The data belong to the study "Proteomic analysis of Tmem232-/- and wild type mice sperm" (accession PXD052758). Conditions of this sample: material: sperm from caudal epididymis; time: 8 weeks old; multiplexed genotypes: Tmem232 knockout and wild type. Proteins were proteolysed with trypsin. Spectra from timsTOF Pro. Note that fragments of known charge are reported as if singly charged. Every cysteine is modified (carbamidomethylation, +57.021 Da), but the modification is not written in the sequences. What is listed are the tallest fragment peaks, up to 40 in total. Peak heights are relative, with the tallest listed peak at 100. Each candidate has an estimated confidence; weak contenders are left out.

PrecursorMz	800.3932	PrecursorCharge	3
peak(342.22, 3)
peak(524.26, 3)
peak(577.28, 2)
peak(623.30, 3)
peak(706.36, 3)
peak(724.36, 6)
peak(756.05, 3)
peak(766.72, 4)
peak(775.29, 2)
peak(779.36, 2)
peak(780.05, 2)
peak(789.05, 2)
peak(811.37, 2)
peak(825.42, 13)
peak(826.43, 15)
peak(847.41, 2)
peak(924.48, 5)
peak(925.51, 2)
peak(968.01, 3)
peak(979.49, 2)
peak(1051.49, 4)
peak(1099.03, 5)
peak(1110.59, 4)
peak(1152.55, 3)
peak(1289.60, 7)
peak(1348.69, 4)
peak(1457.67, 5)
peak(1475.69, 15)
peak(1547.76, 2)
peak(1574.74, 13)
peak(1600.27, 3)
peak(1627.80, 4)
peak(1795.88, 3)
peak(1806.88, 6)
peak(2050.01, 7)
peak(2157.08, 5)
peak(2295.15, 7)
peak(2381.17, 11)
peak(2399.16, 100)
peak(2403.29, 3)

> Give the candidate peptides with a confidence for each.
1) TTFDKLETDTHWVPVSWLHS, 99%

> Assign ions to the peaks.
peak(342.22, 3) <none>
peak(524.26, 3) <y4-H2O>
peak(577.28, 2) <none>
peak(623.30, 3) <none>
peak(706.36, 3) <none>
peak(724.36, 6) <none>
peak(756.05, 3) <none>
peak(766.72, 4) <y19³⁺>
peak(775.29, 2) <none>
peak(779.36, 2) <b13-NH3²⁺>
peak(780.05, 2) <none>
peak(789.05, 2) <none>
peak(811.37, 2) <none>
peak(825.42, 13) <y7>
peak(826.43, 15) <none>
peak(847.41, 2) <y14²⁺>
peak(924.48, 5) <y8>
peak(925.51, 2) <none>
peak(968.01, 3) <none>
peak(979.49, 2) <none>
peak(1051.49, 4) <b9>
peak(1099.03, 5) <y18²⁺>
peak(1110.59, 4) <y9>
peak(1152.55, 3) <b10>
peak(1289.60, 7) <b11>
peak(1348.69, 4) <y11>
peak(1457.67, 5) <b12-H2O>
peak(1475.69, 15) <b12>
peak(1547.76, 2) <none>
peak(1574.74, 13) <b13>
peak(1600.27, 3) <none>
peak(1627.80, 4) <none>
peak(1795.88, 3) <none>
peak(1806.88, 6) <y15>
peak(2050.01, 7) <y17>
peak(2157.08, 5) <b18>
peak(2295.15, 7) <none>
peak(2381.17, 11) <none>
peak(2399.16, 100) <prec>
peak(2403.29, 3) <none>